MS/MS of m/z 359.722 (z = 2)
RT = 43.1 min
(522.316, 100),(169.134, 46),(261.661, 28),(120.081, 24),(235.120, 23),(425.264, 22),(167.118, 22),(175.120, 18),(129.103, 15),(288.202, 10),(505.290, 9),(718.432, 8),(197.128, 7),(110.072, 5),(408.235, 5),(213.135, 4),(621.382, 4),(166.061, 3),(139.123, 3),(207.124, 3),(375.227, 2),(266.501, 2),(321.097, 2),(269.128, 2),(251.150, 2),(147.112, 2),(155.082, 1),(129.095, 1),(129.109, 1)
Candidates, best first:
1. PVPHLR	firm
Calculated mass: 717.4286 Da
Intensity explained: 77%
Organism: Homo sapiens
Stretches of unproven order: none
Fragment matches:
(522.316, 100) y4,(169.134, 46) a2,(261.661, 28) y4 2+,(120.081, 24) ?,(235.120, 23) PH internal,(425.264, 22) y3,(167.118, 22) ?,(175.120, 18) y1,(129.103, 15) ?,(288.202, 10) y2,(505.290, 9) y4-NH3,(718.432, 8) parent,(197.128, 7) b2,(110.072, 5) imm H,(408.235, 5) y3-NH3,(213.135, 4) ?,(621.382, 4) y5,(166.061, 3) ?,(139.123, 3) ?,(207.124, 3) PH-CO internal,(375.227, 2) ?,(266.501, 2) ?,(321.097, 2) ?,(269.128, 2) ?,(251.150, 2) HL internal,(147.112, 2) ?,(155.082, 1) ?,(129.095, 1) ?,(129.109, 1) ?

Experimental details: Species of origin: Homo sapiens. The peptides come from proteins digested with trypsin. The fragments were produced by HCD.